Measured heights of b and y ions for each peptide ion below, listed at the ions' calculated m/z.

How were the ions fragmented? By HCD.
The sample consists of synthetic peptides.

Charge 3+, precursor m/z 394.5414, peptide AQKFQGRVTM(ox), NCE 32
166.053	858	y1
200.103	365	b2
267.101	294	y2
366.169	20	y3
408.727	84	b7++
475.266	112	b4
491.761	346	y8++
508.785	27	b9++
522.270	70	y4
555.790	27	y9++
579.292	999	y5
707.350	649	y6
854.419	814	y7

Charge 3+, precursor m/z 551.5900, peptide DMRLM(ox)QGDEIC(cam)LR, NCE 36
175.119	521	y1
247.075	33	b2
281.163	29	y4++
288.203	255	y2
332.151	31	b5++
403.176	470	b3
448.234	999	y3
516.260	367	b4
561.318	713	y4
663.295	453	b5
690.360	587	y5
703.848	88	y11++
791.354	93	b6
805.387	480	y6
848.375	37	b7
862.409	394	y7
963.402	79	b8
990.467	49	y8
1092.445	92	b9

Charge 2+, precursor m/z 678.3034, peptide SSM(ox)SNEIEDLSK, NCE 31
147.113	601	y1
175.071	197	b2
234.145	969	y2
322.107	260	b3
347.229	376	y3
409.139	67	b4
462.256	484	y4
591.298	999	y5
634.787	117	y11++
704.383	792	y6
833.425	477	y7
947.468	418	y8
1034.500	947	y9
1181.535	155	y10

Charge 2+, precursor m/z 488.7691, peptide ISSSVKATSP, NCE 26
116.071	999	y1
201.123	726	b2
203.103	298	y2
431.237	223	b9++
432.227	226	y9++
776.415	833	y8
861.468	504	b9
863.447	608	y9

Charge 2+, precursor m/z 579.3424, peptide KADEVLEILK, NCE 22
147.113	958	y1
200.139	476	b2
260.197	643	y2
315.166	537	b3
373.281	475	y3
393.206	62	b7++
444.209	137	b4
449.748	135	b8++
502.324	171	y4
506.290	57	b9++
543.277	142	b5
615.408	206	y5
656.361	110	b6
714.476	167	y6
785.404	291	b7
843.519	249	y7
898.488	418	b8
958.546	537	y8
1011.572	476	b9
1029.583	999	y9

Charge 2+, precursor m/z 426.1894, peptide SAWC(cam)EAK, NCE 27
147.113	58	y1
159.076	358	b2
218.150	99	y2
345.156	25	b3
347.155	217	y5++
347.193	55	y3
382.673	44	y6++
507.223	405	y4
693.302	999	y5
764.340	88	y6

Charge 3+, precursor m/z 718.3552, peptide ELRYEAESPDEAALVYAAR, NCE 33
175.119	313	y1
243.134	31	b2
246.156	45	y2
317.193	159	y3
399.235	103	b3
417.745	25	y8++
480.257	892	y4
562.298	124	b4
579.325	999	y5
588.306	41	y11++
595.770	39	b10++
660.291	199	b11++
691.341	195	b5
692.409	741	y6
695.810	95	b12++
731.328	49	b13++
762.378	219	b6
763.446	707	y7
834.483	346	y8
891.421	668	b7
963.526	163	y9
978.453	879	b8
1078.553	151	y10
1175.605	143	y11
1190.532	210	b10
1319.575	43	b11
1461.649	106	b13

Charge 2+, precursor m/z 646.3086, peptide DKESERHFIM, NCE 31
150.058	66	y1
244.129	107	b2
263.142	111	y2
373.172	107	b3
373.177	107	b6++
410.211	12	y3
441.707	66	b7++
515.241	966	b8++
524.748	44	y8++
547.270	38	y4
571.783	999	b9++
588.795	289	y9++
703.371	80	y5
745.348	46	b6
832.413	43	y6
882.406	120	b7
919.445	249	y7
1029.475	110	b8
1048.488	301	y8
1142.559	14	b9

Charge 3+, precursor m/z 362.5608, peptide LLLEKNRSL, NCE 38
132.102	63	y1
219.134	63	y2
227.175	205	b2
309.190	117	y5++
373.711	111	y6++
375.235	197	y3
430.253	98	y7++
486.795	9	y8++
489.278	787	y4
617.373	981	y5
746.416	999	y6
859.500	184	y7

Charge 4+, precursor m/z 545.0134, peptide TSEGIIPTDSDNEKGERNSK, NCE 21
147.113	2	y1
189.087	225	b2
318.130	37	b3
375.151	36	b4
409.728	9	y7++
421.869	18	y11+++
488.235	252	b5
526.245	999	y14+++
531.270	9	y9++
563.939	207	y15+++
588.784	6	y10++
601.319	93	b6
601.634	11	y16+++
620.641	81	y17+++
632.300	42	y11++
663.656	132	y18+++
689.813	79	y12++
692.666	25	y19+++
740.337	77	y13++
788.864	584	y14++
845.406	33	y15++
930.458	6	y17++

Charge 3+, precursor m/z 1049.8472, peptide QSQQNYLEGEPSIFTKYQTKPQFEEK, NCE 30
147.113	21	y1
216.098	53	b2
276.155	51	y2
344.156	144	b3
405.198	20	y3
472.215	39	b4
586.258	18	b5
713.372	17	y11++
763.896	27	y12++
777.378	494	y6
837.430	98	y13++
862.405	20	b7
905.473	67	y7
986.015	440	y16++
991.448	18	b8
1006.520	119	y8
1050.536	999	y17++
1079.047	299	y18++
1134.579	129	y9
1143.568	234	y19++
1200.110	255	y20++
1281.642	133	y21++
1297.642	141	y10
1298.638	99	b22++
1338.663	74	y22++
1425.737	22	y11
1526.785	53	y12
1673.853	24	y13

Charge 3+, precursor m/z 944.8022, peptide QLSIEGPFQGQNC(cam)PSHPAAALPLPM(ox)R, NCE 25
175.119	21	y1
242.150	258	b2
322.154	18	y2
329.182	117	b3
407.236	90	y7++
419.207	59	y3
442.266	45	b4
526.800	23	y10++
571.309	134	b5
595.329	25	y11++
628.330	41	b6
629.344	165	y5
638.845	17	y12++
687.372	158	y13++
742.428	47	y6
767.387	92	y14++
813.465	44	y7
824.408	72	y15++
884.502	44	y8
888.438	30	y16++
890.907	26	b16++
916.948	517	y17++
955.539	22	y9
980.978	132	y18++
1000.510	16	b9
1052.592	290	y10
1054.512	54	y19++
1103.038	406	y20++
1131.549	999	y21++
1189.651	25	y11
1196.070	517	y22++
1252.612	125	y23++
1296.128	329	y24++
1373.736	58	y13
1832.889	17	y17